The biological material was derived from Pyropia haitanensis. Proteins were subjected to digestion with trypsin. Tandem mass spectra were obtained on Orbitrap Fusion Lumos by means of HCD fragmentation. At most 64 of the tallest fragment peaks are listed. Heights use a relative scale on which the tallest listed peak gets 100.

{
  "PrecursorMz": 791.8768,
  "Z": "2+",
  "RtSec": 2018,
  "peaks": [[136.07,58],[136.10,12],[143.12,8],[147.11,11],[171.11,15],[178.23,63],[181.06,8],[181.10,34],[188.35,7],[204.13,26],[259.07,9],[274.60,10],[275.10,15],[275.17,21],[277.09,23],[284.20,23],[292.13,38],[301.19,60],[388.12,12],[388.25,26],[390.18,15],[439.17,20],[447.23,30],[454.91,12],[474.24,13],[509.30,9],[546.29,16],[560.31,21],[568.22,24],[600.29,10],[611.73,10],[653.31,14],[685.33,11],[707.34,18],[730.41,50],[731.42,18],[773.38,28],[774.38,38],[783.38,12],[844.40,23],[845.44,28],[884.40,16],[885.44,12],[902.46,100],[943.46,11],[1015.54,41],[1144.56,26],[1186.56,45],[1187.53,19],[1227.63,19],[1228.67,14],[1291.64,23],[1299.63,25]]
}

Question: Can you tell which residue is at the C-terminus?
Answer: Lysine (K)

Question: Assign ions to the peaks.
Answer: {"902.46": "y10", "136.07": "Y immonium", "730.41": "y8", "1015.54": "y11", "292.13": "b2", "845.44": "y9", "388.25": "y4", "204.13": "y2", "1144.56": "y12", "568.22": "b4", "1291.64": "y13", "277.09": "int(M[Oxidation]E)", "275.17": "y3", "560.31": "y6", "439.17": "b3", "1227.63": "y13-CH4SO", "171.11": "int(IG)", "275.10": "b2-NH3", "885.44": "y10-NH3", "783.38": "precursor-NH3++", "147.11": "y1"}

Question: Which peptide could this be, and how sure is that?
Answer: YQM[Oxidation]EIGN[Deamidated]GLGDLAGK - 99%

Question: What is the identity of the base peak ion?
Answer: Identity of m/z 902.46: y10 - the last 10 residues (GNGLGDLAGK), charge 1+.

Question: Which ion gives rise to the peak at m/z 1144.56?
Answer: m/z 1144.56 represents y12, namely the last 12 residues (EIGNGLGDLAGK), charge 1+.

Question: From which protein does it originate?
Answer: Uncharacterized protein (I4F81_007035, A0ACC3C3F5, Pyropia yezoensis), residues 354 to 368.

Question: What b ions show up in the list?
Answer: b2, b3 and b4.